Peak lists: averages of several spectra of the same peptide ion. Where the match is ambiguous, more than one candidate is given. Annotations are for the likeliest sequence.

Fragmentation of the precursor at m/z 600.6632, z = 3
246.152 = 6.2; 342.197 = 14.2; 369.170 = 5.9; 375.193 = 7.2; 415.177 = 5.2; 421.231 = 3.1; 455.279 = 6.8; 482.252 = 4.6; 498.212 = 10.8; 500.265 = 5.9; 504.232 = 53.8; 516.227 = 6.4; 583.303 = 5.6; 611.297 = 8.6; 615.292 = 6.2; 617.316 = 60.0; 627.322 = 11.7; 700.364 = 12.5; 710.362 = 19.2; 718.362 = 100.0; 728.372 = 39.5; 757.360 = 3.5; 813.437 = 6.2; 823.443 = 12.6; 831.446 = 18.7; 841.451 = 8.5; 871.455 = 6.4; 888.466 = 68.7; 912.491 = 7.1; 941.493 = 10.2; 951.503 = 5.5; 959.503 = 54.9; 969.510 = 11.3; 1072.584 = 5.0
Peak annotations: y2 +AR = 246.152 | y3 +E = 375.193 | y4 +E = 504.232 | y5 +L = 617.316 | y6 +T = 718.362 | y7 +L = 831.446 | y8 +G = 888.466 | y9 +A = 959.503 | y10 +I = 1072.584 | b3 +VLE = 342.197 | b4 +L = 455.279 | b6 +GD = 627.322 | b7 +T = 728.372 | b8 +I = 841.451 | b9 +A = 912.491 | b10 +G = 969.510 | y7-H2O = 813.437 | y9-H2O = 941.493 | b7-H2O = 710.362 | b8-H2O = 823.443 | b10-H2O = 951.503 | int ELGD = 415.177
Best match: VLELGDTIAGLTLEEAR
P(correct): 99%
Calculated monoisotopic mass: 1798.9676 Da | Explained intensity: 87% | Bonds covered: 12 of 16

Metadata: This one is from Zea mays. These are CID spectra.